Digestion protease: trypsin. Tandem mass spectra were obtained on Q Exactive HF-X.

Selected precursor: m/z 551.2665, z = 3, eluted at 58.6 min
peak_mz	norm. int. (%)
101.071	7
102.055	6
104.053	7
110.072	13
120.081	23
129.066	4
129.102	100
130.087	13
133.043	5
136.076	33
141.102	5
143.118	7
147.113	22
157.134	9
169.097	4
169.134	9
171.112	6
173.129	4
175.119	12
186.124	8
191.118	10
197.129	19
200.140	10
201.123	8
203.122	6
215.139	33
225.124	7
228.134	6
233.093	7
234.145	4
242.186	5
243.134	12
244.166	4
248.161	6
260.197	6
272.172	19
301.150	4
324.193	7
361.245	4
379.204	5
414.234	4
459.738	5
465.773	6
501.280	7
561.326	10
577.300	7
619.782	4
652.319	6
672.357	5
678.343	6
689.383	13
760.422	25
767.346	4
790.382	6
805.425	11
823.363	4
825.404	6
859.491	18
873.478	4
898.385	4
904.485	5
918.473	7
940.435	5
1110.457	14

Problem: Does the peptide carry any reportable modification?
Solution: Yes, it has carbamidomethylation on C10.

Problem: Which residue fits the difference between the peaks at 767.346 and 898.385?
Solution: The step is 131.039; methionine (M) has residue mass 131.040 and matches it.

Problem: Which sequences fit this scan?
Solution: GKDIKPDMDC(cam)IMTK
Confidence in the match: almost certain

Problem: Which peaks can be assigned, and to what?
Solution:
129.102,y1-H2O
147.113,y1
1110.457,y9
130.087,y1-NH3
186.124,b2
104.053,Imm-M
652.319,y5
248.161,y2
133.043,Imm-C(cam)
379.204,y3
169.097,b2-NH3
301.150,b3
767.346,y6
619.782,y10++
898.385,y7
414.234,b4

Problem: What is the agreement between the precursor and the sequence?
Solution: Calculation gives m/z 551.2666, hence an error of -0.2 ppm.

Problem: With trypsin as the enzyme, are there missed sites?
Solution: 1, on the C-terminal side of K2.

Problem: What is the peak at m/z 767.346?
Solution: m/z 767.346 is labelled y6, which refers to the last 6 residues (DCIMTK), charge 1+.